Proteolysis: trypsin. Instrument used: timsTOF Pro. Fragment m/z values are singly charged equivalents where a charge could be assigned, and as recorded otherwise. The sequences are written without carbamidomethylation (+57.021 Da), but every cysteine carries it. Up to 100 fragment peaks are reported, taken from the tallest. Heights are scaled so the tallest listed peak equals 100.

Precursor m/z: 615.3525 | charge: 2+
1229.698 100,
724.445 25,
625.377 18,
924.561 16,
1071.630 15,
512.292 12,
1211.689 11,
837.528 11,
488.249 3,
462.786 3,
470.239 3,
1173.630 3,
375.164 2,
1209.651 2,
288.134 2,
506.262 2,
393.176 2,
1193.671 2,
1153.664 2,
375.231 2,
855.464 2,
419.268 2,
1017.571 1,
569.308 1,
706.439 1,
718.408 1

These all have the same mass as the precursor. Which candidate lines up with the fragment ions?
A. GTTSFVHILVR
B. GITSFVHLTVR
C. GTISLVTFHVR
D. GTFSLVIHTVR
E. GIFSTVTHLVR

Choose D, GTFSLVIHTVR.

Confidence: secure
Fragment assignments: 288.13 is b(3)-H2O, 375.16 is b(4)-H2O, 375.23 is y(3), 393.18 is b(4), 419.27 is y(7)++, 462.79 is y(8)++, 488.25 is b(5)-H2O, 506.26 is b(5), 512.29 is y(4), 625.38 is y(5), 706.44 is y(6)-H2O, 718.41 is b(7), 724.45 is y(6), 837.53 is y(7), 855.46 is b(8), 924.56 is y(8), 1071.63 is y(9), 1229.70 is prec